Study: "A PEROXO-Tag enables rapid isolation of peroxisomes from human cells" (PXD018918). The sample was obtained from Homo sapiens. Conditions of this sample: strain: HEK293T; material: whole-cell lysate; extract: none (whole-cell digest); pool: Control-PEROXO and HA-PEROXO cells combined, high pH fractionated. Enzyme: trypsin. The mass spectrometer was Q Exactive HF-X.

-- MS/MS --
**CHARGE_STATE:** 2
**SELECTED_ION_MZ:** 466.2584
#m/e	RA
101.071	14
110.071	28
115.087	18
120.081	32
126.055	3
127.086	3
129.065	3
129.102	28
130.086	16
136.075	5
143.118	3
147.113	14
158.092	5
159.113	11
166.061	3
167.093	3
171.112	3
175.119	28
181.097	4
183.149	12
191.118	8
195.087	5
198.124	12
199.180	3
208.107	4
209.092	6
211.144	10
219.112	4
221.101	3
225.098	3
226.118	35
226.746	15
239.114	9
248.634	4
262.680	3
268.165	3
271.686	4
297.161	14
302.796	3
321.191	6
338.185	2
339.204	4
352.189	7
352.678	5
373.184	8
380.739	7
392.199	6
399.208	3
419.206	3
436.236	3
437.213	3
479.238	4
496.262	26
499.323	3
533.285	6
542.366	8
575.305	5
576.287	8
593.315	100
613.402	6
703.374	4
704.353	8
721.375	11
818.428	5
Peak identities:
101.071	imm Q
110.071	imm H
158.092	y1-17
175.119	y1
183.149	a2
198.124	internal PQ-28
211.144	b2
225.098	internal SH
226.118	internal PQ
248.634	y4^2
297.161	y5^2
321.191	b3-18
339.204	b3
352.189	y6-18^2
352.678	y6-17^2
399.208	y3
419.206	internal PPSH
479.238	y4-17
496.262	y4
575.305	y5-18
576.287	y5-17
593.315	y5
704.353	y6-17
721.375	y6
818.428	y7
Matches:
* LPQPPSHR: 0.99
Share of listed intensity explained: 57% | Cleavages seen: 6 of 7 | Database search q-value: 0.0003 | Protein's organism: Homo sapiens | Residues whose order the peaks leave open: S6-H7